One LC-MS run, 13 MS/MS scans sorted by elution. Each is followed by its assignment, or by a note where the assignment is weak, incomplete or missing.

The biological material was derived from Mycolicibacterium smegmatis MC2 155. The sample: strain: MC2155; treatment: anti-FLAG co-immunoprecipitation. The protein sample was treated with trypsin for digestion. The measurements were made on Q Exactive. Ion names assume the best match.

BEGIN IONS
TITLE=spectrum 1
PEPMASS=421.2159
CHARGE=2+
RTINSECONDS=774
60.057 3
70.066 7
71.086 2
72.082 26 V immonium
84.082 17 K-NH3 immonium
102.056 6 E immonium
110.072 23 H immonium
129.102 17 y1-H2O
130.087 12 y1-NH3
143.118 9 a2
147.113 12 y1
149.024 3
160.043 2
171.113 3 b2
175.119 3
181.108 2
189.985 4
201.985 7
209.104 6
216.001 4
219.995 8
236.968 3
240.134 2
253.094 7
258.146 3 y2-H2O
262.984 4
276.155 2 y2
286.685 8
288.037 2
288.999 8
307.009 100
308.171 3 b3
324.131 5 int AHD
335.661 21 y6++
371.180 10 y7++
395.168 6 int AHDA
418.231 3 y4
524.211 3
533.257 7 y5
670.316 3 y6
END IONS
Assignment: VAHDAAEK picked at isotope +1
Posterior probability: 99%
Alternatives: none in contention
Order not fixed by the main ion series: none

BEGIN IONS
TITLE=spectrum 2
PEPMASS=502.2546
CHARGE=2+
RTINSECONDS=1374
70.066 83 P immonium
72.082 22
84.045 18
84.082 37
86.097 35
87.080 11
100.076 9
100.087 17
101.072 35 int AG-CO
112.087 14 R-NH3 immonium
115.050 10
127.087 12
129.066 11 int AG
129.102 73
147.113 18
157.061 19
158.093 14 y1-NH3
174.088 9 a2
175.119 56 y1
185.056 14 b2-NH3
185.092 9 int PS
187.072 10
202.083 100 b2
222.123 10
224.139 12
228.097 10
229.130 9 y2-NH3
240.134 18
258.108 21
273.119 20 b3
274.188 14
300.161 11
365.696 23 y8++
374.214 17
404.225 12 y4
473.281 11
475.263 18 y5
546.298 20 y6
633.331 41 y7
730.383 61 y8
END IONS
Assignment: SNAPSAAGTAR picked at isotope +1
Posterior probability: 99%
Alternatives: none in contention
Order not fixed by the main ion series: S1-N2, G8-A10

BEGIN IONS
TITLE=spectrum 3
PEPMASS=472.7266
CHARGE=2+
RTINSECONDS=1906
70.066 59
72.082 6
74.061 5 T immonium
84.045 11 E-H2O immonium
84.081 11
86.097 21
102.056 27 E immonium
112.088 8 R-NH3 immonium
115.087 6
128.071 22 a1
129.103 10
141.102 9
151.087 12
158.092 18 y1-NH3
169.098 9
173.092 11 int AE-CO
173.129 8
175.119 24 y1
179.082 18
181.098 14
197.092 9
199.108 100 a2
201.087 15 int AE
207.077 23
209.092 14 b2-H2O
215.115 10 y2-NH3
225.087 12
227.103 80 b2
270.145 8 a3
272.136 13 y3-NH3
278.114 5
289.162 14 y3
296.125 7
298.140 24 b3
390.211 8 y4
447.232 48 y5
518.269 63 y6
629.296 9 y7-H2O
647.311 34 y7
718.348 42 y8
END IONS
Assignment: (+26)-EAAEAGTGGR
Posterior probability: 90%
Alternatives: none in contention
Order not fixed by the main ion series: E1-A2

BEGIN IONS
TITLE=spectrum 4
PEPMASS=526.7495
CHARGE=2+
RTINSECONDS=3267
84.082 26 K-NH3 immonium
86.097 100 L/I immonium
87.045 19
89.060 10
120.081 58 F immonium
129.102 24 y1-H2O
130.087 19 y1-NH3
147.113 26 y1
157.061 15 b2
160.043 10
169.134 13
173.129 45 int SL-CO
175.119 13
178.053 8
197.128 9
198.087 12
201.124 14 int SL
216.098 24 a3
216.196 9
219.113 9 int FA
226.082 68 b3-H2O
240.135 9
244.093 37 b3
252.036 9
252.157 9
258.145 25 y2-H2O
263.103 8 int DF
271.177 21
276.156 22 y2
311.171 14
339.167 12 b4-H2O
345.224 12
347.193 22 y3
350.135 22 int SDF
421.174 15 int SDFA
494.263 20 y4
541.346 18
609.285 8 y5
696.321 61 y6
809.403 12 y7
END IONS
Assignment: (fo)-GASLSDFAEK
Posterior probability: 90%
Alternatives: none in contention
Order not fixed by the main ion series: G1-A2

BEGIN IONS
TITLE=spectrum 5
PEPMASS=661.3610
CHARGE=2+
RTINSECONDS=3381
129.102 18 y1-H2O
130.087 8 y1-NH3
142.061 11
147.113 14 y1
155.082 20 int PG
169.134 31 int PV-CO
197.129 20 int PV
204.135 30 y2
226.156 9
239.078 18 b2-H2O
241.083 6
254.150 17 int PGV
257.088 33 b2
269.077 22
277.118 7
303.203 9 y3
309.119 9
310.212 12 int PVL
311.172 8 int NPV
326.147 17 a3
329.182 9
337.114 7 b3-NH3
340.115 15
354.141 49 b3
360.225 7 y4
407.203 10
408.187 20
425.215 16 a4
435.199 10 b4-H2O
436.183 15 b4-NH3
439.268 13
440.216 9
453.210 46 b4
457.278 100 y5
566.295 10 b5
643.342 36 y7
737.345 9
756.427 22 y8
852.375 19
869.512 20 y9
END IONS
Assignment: (fo)-NNPVLIGEPGVGK
Posterior probability: 85%
Alternatives: none in contention
Order not fixed by the main ion series: N1-N2, G7-E8

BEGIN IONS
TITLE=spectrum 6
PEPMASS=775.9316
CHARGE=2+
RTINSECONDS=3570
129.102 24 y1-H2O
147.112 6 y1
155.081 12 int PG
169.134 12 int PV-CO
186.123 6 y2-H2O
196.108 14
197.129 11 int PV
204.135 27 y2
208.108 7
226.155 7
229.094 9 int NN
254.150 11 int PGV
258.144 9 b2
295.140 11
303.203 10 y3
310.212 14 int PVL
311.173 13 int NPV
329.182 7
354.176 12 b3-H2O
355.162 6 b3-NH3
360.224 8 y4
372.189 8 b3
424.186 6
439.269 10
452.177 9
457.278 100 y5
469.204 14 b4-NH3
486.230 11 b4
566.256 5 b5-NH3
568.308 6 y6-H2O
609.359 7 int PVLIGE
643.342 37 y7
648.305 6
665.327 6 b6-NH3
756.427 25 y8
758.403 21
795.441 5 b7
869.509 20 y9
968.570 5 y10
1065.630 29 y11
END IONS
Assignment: (fo)-TKNNPVLIGEPGVGK
Posterior probability: 90%
Alternatives: none in contention
Order not fixed by the main ion series: T1-K2, G9-E10

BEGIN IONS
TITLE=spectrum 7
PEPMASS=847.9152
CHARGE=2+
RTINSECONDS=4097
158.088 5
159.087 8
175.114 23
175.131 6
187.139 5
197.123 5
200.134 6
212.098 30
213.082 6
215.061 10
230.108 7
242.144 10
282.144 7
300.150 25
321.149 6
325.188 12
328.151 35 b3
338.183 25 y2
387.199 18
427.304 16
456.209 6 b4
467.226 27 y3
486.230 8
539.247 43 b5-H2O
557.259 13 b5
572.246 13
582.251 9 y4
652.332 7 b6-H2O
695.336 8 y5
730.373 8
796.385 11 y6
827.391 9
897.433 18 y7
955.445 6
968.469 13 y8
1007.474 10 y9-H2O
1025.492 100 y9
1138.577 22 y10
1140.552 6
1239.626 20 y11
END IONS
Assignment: (fo)-GELQTIGATTLDEYR
Posterior probability: 85%
Alternatives: none in contention
Order not fixed by the main ion series: G1-L3, Y14-R15

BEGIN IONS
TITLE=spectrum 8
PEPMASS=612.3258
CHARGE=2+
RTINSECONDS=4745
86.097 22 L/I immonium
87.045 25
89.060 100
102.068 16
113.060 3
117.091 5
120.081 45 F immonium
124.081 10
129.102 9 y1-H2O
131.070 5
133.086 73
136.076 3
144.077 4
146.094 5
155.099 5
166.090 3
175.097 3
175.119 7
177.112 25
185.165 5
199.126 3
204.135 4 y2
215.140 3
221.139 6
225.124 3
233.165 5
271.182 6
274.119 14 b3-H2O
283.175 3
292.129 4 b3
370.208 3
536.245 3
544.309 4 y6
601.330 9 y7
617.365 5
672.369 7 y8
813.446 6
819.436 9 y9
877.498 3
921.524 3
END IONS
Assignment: GSFIFAGPSGVGK
Posterior probability: 95%
Alternatives: none in contention
Cleavage: one end was not made by the enzyme | Order not fixed by the main ion series: G1-F3, P8-V11, G12-K13

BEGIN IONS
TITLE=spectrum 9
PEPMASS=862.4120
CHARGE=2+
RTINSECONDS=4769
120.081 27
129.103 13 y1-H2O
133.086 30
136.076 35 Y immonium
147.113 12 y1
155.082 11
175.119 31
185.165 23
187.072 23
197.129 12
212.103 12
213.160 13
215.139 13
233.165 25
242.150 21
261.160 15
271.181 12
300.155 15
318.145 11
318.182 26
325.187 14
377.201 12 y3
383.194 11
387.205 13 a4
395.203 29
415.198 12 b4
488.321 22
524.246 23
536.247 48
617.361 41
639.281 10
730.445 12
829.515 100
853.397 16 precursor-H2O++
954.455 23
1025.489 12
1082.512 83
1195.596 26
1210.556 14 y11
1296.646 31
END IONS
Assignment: PPGYVGYEEGGQLTEK
Posterior probability: 70%
Alternatives: none in contention

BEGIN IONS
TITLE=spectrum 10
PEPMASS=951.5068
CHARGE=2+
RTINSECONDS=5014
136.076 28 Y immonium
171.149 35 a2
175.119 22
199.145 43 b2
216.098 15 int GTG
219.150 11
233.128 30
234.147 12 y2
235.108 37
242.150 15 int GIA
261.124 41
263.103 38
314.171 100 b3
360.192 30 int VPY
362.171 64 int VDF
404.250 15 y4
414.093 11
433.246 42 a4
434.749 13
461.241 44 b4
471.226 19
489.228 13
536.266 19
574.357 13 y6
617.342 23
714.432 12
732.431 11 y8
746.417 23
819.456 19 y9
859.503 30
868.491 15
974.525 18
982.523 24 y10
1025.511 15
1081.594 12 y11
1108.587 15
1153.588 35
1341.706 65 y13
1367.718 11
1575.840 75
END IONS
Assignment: VVDFVPYVYSGTGIAVSK picked at isotope +1
Posterior probability: 99%
Alternatives: none in contention
Order not fixed by the main ion series: P6-Y7, G11-T12, G13-I14, A15-V16, S17-K18

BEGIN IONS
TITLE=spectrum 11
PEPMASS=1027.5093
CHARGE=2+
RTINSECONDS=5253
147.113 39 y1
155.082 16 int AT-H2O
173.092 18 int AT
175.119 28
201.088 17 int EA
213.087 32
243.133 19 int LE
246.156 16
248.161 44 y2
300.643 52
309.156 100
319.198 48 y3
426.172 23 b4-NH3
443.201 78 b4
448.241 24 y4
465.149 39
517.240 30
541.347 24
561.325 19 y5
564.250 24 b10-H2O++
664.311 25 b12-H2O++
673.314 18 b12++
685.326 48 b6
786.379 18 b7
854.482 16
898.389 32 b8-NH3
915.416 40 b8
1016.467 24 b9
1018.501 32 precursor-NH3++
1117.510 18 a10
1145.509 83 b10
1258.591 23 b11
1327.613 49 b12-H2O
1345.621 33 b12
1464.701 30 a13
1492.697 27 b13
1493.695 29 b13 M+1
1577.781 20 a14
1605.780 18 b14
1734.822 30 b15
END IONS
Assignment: RGNDLETETELSFLEATK picked at isotope +1
Posterior probability: 99%
Alternatives: none in contention
Order not fixed by the main ion series: R1-D4, L5-E6

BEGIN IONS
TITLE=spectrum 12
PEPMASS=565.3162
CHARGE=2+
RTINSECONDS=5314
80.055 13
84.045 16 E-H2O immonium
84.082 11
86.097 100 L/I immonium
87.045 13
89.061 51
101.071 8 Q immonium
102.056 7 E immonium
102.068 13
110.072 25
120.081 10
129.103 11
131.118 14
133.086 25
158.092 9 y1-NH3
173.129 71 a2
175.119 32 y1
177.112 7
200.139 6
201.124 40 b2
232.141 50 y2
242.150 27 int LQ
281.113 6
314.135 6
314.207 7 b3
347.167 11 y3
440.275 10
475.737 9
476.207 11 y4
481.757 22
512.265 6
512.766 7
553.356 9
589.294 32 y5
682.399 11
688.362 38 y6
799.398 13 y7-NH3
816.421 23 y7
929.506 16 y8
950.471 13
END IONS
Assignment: SLLQVLEDGR
Posterior probability: 99%
Alternatives: none in contention
Cleavage: one end was not made by the enzyme | Order not fixed by the main ion series: S1-L2

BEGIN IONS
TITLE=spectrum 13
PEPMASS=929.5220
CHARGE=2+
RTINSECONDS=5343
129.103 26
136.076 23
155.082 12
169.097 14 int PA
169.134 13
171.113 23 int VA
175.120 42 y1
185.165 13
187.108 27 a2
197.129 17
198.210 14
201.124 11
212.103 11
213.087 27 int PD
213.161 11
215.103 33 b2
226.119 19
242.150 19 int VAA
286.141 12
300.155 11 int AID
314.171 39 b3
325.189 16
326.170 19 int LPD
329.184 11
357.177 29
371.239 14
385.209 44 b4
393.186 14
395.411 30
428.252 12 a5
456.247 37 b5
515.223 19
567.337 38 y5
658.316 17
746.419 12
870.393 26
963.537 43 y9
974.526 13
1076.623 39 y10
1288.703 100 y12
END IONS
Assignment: DVVAALPDLPAIDAIAHR picked at isotope +1
Posterior probability: 99%
Alternatives: none in contention
Order not fixed by the main ion series: D1-V2, P7-D8, P10-D13, A14-H17